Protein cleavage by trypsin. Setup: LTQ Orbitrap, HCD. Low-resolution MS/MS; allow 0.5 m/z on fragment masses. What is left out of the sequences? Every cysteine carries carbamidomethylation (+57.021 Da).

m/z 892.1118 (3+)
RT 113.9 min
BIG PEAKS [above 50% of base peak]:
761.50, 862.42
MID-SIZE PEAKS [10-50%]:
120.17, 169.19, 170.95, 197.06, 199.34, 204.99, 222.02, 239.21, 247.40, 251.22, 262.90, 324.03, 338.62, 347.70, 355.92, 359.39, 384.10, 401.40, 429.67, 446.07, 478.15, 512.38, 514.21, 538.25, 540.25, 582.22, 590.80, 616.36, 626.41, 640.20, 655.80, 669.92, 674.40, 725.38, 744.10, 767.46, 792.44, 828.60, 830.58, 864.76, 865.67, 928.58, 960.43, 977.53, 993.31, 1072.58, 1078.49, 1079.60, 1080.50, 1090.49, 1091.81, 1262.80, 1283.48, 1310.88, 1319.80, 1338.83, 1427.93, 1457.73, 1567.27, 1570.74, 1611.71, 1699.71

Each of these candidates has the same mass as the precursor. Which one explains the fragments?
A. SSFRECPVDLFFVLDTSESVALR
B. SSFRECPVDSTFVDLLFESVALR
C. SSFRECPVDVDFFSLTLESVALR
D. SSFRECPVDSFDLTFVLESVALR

(A)

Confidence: 99%
Interpreted peaks:
m/z 120.17: F immonium
m/z 359.39: y3
m/z 384.10: b6^2+
m/z 478.15: b4
m/z 669.92: b11^2+
m/z 674.40: y6
m/z 761.50: y7
m/z 767.46: b6
m/z 862.42: y8
m/z 960.43: y9-17
m/z 977.53: y9
m/z 1072.58: y10-18
m/z 1078.49: b9
m/z 1079.60: b9 isotope
m/z 1090.49: y10
m/z 1338.83: b11